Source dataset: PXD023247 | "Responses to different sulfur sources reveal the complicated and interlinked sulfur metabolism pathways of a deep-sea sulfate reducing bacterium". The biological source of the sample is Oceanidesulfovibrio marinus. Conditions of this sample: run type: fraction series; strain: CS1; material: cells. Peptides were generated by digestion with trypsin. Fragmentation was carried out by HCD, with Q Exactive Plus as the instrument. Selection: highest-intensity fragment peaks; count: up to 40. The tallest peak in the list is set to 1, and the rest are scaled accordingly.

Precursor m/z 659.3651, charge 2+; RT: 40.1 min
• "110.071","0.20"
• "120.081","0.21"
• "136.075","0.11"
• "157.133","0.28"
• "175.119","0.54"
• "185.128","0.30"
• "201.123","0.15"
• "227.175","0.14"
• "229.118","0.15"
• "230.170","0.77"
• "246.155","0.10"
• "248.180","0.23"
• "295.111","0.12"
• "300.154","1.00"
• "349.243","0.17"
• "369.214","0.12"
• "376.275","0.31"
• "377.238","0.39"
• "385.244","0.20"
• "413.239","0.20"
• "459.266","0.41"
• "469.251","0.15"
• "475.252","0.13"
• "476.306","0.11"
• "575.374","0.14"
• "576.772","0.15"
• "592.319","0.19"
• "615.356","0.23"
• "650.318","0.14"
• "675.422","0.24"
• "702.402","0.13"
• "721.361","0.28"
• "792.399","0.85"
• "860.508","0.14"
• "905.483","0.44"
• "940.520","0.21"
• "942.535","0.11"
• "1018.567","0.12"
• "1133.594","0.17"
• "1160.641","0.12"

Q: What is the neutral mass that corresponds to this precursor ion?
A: By the relation M = (m/z − 1.00728) × 2, M is 1316.716 Da.

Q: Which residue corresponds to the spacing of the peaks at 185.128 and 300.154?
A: The gap comes to 115.026. The residue that fits is aspartate (D), residue mass 115.027.

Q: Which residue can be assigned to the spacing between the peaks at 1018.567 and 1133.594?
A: The difference is 115.027, which corresponds to aspartate (D), residue mass 115.027.

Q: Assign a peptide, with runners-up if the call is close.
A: {"LADLLAEQFAAR": "near certain"}

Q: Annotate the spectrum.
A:
ion	m/z
immonium F	120.081
a2	157.133
y1	175.119
b2	185.128
int. DL-CO	201.123
int. LL	227.175
int. DL	229.118
y2	246.155
b3	300.154
a4	385.244
b4	413.239
y5	592.319
y6	721.361
y7	792.399
y8	905.483
y9	1018.567
y10	1133.594

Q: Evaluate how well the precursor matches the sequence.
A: Theoretical m/z 659.3617; mass error +5.2 ppm.